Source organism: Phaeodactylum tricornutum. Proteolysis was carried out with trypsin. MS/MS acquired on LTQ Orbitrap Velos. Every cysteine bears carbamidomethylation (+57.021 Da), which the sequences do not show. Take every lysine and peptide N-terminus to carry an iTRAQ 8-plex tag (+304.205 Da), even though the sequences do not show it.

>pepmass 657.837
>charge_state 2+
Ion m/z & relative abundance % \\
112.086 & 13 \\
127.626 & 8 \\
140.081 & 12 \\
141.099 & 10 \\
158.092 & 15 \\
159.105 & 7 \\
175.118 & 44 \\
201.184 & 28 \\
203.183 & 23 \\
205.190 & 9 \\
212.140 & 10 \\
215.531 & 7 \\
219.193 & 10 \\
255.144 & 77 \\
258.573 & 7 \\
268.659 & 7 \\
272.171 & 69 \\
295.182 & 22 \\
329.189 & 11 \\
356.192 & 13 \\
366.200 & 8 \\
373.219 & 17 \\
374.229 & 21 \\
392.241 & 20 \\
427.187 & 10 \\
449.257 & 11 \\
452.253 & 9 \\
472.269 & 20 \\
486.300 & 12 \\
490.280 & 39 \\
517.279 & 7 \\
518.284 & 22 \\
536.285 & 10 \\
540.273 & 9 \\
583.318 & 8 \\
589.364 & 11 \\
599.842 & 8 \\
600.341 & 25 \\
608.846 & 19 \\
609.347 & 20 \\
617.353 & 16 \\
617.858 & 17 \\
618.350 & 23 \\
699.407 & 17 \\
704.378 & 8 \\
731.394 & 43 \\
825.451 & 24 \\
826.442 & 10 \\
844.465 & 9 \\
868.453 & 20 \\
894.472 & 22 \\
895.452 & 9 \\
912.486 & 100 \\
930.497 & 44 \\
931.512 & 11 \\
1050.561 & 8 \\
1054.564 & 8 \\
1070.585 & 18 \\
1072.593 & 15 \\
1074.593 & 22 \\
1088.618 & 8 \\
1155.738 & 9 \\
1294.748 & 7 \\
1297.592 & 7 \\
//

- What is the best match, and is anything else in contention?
  - SGS(+79.97)VNITPR [99%]

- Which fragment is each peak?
  175.118 (y1 +R), 272.171 (y2 +P), 373.219 (y3 +T), 486.300 (y4 +I), 600.341 (y5 +N), 699.407 (y6 +V), 392.241 (b1 +S), 449.257 (b2 +G), 158.092 (y1-NH3), 255.144 (y2-NH3), 356.192 (y3-NH3), 583.318 (y5-NH3), 825.451 (y8-H3PO4), 518.284 (b3-H3PO4), 617.353 (b4-H3PO4), 731.394 (b5-H3PO4), 844.465 (b6-H3PO4), 608.846 (parent-H3PO4(2+)), 112.086 (immonium R-NH3), 609.347 (parent-H3PO4(2+) iso1)

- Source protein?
  MHD domain-containing protein (PTTT1_LOCUS26029, A0A8J9S881), residues 24 to 32.